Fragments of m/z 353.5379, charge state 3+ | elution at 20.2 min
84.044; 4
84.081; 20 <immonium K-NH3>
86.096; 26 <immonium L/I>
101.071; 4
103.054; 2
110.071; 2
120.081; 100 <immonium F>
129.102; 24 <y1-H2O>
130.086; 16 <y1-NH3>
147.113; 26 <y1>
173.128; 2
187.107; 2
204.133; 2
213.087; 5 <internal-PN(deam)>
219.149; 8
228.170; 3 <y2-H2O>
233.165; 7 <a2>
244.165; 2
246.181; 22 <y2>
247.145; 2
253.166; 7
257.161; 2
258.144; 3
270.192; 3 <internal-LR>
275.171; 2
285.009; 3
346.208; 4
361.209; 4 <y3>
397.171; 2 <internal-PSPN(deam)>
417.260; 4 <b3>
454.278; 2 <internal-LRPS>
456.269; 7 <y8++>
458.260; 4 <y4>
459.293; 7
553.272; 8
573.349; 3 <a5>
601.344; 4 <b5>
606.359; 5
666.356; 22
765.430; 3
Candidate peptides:
1. FLRPSPN(deam)VK, probability 0.99
Mods: deamidation on N7
Precursor error: -0.2 ppm
Cleavages seen: 6 of 8
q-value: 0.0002
Protein: Target of Nesh-SH3 (ABI3BP, Q7Z7G0)
Precursor neutral mass: 1057.592 Da
Order not fixed by the main ion series: L2-R3, P4-S5

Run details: Source species: Homo sapiens. Recorded for this sample: material: aortic valve leaflet; extract: 4 M guanidine hydrochloride extract (core matrisome), deglycosylated. Cleaved with trypsin. The instrument in this experiment was Q Exactive HF; ions were fragmented by HCD.